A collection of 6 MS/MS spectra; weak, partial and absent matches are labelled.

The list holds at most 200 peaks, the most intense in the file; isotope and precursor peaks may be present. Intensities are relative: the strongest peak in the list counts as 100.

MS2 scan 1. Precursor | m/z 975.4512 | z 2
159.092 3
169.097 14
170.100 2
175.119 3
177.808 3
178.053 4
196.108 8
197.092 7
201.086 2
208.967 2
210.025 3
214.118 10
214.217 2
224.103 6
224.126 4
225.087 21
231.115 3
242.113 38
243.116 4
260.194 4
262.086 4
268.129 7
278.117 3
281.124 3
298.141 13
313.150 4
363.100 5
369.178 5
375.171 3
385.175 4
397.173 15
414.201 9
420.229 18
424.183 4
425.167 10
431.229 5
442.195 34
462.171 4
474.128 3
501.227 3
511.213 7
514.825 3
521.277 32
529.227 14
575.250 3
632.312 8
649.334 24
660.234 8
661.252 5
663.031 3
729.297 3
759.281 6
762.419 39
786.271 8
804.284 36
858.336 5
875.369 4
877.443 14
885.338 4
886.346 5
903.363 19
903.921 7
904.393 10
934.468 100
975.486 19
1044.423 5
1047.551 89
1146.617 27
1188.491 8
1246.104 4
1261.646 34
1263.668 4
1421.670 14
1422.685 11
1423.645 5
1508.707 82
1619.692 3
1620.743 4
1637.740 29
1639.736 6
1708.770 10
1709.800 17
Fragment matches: 934.468 (y8), 1047.551 (y9), 1508.707 (y13), 762.419 (y6), 242.113 (b2), 804.284 (b7), 1261.646 (y11), 442.195 (b4), 521.277 (y4), 1637.740 (y14), 1146.617 (y10), 649.334 (y5), 903.363 (b8), 420.229 (y3), 1421.670 (y12), 877.443 (y7), 169.097 (PA internal), 529.227 (b5), 298.141 (PAE internal), 1422.685 (y12 13C), 214.118 (a2), 1708.770 (y15), 414.201 (a4), 632.312 (y5-NH3), 786.271 (b7-H2O), 1188.491 (b11), 660.234 (PAESC[Carbamidomethyl]D internal), 511.213 (b5-H2O), 224.103 (b2-H2O), 363.100 (SC[Carbamidomethyl]D internal), 885.338 (b8-H2O), 385.175 (PAES internal), 243.116 (b2 13C), 262.086 (TC[Carbamidomethyl] internal), 424.183 (b4-H2O), 1620.743 (y14-NH3), 260.194 (y2), 313.150 (b3), 375.171 (TC[Carbamidomethyl]I internal), 501.227 (a5), 201.086 (AE internal), 170.100 (PA internal 13C)
Peptide call: [Carbamidomethyl]-SPAESC[Carbamidomethyl]DVLGDIQTC[Carbamidomethyl]IK
Certainty: 70%

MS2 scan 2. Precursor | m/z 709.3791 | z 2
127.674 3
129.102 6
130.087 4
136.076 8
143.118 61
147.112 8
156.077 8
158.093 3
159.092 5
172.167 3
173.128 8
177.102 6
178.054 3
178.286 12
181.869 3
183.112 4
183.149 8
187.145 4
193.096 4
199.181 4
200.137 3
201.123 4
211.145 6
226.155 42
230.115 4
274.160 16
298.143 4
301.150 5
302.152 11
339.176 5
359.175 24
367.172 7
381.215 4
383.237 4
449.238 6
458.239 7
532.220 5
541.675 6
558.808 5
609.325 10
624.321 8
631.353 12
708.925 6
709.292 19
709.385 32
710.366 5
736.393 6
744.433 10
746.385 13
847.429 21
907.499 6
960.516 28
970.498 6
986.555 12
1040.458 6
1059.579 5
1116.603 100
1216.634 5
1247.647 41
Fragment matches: 1116.603 (y10), 143.118 (a1), 1247.647 (y11), 960.516 (y8), 359.175 (b3), 847.429 (y7), 274.160 (a2), 746.385 (y6), 302.152 (b2), 609.325 (y5), 624.321 (y11++), 147.112 (y1), 458.239 (b4), 129.102 (y1-H2O), 558.808 (y10++), 1059.579 (y9), 130.087 (y1-NH3), 381.215 (y3)
Peptide call: [Carbamidomethyl]-IMGVLTHLDSFK
Certainty: 75%

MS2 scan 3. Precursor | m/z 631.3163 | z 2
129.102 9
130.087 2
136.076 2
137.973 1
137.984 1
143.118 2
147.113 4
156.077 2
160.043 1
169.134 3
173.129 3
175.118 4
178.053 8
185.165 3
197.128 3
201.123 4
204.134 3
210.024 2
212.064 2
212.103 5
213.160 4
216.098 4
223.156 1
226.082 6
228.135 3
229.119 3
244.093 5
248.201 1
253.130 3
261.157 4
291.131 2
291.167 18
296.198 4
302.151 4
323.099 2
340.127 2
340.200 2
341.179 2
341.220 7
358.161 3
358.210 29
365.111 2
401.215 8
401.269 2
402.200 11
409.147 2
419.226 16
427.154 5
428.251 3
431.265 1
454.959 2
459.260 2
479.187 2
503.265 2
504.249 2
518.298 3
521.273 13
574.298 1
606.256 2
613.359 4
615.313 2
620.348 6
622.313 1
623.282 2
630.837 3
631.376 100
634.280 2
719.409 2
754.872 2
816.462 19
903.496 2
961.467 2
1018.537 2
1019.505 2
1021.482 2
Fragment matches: 358.210 (y3), 816.462 (y7), 521.273 (y4), 129.102 (y1-H2O), 620.348 (y5), 226.082 (b2-H2O), 244.093 (b2), 427.154 (b4-H2O), 296.198 (PVV internal), 261.157 (y2), 216.098 (a2), 147.113 (y1), 341.179 (y3-NH3), 623.282 (b6-H2O), 340.127 (b3-H2O), 136.076 (imm(Y)), 719.409 (y6), 503.265 (y4-H2O), 903.496 (y8), 504.249 (y4-NH3), 340.200 (y3-H2O), 130.087 (y1-NH3), 459.260 (PVVY internal)
Peptide call: ENNSPVVYPNK isolated at M+1
Certainty: 99%

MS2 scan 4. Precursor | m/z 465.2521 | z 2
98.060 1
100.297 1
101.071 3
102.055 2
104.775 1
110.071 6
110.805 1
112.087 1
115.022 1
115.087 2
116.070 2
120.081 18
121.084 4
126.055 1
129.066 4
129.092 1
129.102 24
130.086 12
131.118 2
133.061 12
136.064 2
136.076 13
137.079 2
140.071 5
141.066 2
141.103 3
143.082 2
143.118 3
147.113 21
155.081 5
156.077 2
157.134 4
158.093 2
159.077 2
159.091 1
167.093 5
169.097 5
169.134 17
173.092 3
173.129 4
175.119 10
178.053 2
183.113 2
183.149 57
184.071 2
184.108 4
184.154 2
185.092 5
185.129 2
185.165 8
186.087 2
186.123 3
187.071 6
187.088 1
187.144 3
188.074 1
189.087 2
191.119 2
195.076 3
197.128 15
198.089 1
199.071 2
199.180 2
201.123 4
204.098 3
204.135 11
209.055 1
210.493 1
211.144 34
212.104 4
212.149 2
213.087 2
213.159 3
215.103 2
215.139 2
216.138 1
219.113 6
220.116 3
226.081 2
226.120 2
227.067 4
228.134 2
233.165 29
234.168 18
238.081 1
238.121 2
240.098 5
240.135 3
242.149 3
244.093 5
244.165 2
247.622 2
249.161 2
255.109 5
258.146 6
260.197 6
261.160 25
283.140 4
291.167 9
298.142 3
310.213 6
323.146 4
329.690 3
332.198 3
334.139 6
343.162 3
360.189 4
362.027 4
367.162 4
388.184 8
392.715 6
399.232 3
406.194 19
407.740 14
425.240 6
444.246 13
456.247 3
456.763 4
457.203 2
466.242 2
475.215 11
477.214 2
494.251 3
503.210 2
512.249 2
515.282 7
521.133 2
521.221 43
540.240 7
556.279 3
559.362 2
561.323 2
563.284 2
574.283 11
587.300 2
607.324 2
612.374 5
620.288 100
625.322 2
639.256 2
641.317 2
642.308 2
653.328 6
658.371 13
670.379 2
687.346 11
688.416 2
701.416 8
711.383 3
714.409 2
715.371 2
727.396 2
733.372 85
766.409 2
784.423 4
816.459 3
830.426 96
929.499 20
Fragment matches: 620.288 (y6), 830.426 (y8), 733.372 (y7), 183.149 (PL-CO internal), 521.221 (y5), 211.144 (PL internal), 129.102 (y1-H2O), 147.113 (y1), 929.499 (parent), 406.194 (y4), 169.134 (a2), 197.128 (b2), 130.086 (y1-NH3), 204.135 (y2), 291.167 (y3), 388.184 (y4-H2O), 185.165 (LV-CO internal), 310.213 (b3), 425.240 (PLVD internal), 213.159 (LV internal), 186.123 (y2-H2O), 456.247 (parent-H2O++), 184.154 (PL-CO internal 13C), 503.210 (y5-H2O), 212.149 (PL internal 13C), 215.103 (VD internal)
Peptide call: VPLVDS[Formyl]SGK
Certainty: 85%

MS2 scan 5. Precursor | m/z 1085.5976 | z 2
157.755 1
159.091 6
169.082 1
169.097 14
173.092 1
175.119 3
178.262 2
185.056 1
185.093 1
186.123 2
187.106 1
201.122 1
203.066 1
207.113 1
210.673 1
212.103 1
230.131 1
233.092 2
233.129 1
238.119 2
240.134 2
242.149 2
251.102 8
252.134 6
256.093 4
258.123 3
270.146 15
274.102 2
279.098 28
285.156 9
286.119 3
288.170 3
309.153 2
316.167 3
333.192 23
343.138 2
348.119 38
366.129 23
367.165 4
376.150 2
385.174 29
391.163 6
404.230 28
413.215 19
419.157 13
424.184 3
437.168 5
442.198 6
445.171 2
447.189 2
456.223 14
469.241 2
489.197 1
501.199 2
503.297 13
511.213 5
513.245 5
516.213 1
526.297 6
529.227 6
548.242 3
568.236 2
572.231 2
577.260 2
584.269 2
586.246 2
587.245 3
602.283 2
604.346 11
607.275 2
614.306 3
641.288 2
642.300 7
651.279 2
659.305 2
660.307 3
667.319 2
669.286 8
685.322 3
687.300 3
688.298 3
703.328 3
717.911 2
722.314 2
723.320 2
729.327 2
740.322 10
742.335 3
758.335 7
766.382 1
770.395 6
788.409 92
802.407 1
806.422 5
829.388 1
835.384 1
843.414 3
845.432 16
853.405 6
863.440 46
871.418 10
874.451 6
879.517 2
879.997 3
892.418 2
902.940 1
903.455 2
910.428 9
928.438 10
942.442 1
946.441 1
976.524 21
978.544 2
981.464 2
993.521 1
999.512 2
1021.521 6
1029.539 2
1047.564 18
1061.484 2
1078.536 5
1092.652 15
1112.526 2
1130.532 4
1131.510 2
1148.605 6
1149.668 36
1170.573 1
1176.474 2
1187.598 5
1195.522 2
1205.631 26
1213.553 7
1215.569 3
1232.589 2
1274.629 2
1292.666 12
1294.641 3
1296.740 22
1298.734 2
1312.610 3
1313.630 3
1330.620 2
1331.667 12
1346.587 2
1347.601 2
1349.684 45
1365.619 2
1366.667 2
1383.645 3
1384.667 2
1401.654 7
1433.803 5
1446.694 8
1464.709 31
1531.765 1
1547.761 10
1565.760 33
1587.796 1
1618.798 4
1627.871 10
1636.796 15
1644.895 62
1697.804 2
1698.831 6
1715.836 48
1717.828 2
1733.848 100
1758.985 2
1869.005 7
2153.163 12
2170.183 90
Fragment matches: 2170.183 (parent), 1644.895 (y15), 1149.668 (y11), 1296.740 (y12), 413.215 (b3), 1092.652 (y10), 1627.871 (y15-NH3), 285.156 (b2), 1869.005 (y17-NH3), 874.451 (b7), 1021.521 (b8), 526.297 (b4), 1433.803 (y13), 1078.536 (b9), 175.119 (y1), 993.521 (a8)
Peptide call: [Carbamidomethyl]-VQQLPNHFGPGPVNVILQR
Certainty: 35%

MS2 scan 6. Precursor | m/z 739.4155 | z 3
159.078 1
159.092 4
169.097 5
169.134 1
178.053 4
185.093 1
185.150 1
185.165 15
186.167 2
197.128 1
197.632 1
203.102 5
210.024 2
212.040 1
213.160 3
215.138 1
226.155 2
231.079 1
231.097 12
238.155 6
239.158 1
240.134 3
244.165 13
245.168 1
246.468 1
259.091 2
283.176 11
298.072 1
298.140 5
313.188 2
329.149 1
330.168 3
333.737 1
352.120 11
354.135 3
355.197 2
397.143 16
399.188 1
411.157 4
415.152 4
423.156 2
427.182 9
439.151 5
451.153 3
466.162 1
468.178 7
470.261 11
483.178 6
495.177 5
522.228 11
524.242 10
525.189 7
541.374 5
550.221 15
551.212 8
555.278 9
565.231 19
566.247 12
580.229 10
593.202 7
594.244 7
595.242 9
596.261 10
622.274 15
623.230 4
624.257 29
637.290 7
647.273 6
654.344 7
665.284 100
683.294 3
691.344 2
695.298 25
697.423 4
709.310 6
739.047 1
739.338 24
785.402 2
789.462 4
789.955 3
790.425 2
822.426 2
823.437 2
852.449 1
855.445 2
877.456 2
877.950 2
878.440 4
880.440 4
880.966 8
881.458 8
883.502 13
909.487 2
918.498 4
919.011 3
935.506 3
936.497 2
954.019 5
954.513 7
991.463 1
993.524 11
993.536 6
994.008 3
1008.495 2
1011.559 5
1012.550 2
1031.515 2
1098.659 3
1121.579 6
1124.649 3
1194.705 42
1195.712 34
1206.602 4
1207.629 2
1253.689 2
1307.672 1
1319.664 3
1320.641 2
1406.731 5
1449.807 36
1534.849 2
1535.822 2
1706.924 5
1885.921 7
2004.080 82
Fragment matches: 2004.080 (y17), 1449.807 (y12), 185.165 (a2), 244.165 (y2), 883.502 (y7), 470.261 (y4), 555.278 (PAEEK internal), 427.182 (PAEE internal), 954.513 (y16++ 13C), 298.140 (PAE internal), 1011.559 (y8), 954.019 (y16++), 697.423 (y6), 789.462 (y13++), 918.498 (y15++), 159.092 (imm(W)), 213.160 (b2), 1124.649 (y9), 1253.689 (y10), 226.155 (y2-H2O), 909.487 (y15-H2O++), 355.197 (y3-H2O), 186.167 (a2 13C), 245.168 (y2 13C)
Peptide call: VIPAEEKPVEIQWVKPEPK
Certainty: 99%

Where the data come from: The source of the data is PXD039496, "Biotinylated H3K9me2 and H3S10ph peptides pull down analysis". The sample under study is from Mus musculus. Protease for the digest: trypsin. Note that the instrument was Orbitrap Fusion Lumos. Charge deconvolution was applied to those fragments whose charge was readable.